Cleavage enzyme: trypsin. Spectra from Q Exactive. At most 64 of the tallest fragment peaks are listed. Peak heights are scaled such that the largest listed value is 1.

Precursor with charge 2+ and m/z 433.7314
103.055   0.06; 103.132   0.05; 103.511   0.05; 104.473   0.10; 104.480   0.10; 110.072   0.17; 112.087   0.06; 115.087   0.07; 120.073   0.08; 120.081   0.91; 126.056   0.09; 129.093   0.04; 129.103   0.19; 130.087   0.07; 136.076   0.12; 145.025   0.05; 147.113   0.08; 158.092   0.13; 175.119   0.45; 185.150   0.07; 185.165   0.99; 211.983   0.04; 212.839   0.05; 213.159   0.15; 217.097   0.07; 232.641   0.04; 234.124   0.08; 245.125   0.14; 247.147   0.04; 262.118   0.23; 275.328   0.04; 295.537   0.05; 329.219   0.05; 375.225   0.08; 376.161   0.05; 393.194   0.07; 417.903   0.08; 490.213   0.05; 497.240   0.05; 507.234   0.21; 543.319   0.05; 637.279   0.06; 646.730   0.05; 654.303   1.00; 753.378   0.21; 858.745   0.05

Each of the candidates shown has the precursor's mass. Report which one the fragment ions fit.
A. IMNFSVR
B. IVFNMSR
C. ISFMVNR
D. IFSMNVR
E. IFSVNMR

Candidate B, IVFNMSR. Per candidate, the matched b and y ions number 2 for A, 6 for B, 2 for C, 2 for D and 2 for E.

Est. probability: 99%
Assigned peaks: 654.30 is y5, 185.17 is a2, 120.08 is immonium F, 175.12 is y1, 262.12 is FN internal, 507.23 is y4, 753.38 is y6, 213.16 is b2, 245.13 is y2-NH3, 158.09 is y1-NH3, 234.12 is FN-CO internal, 393.19 is y3, 112.09 is immonium R-NH3, 637.28 is y5-NH3, 490.21 is y4-NH3, 376.16 is y3-NH3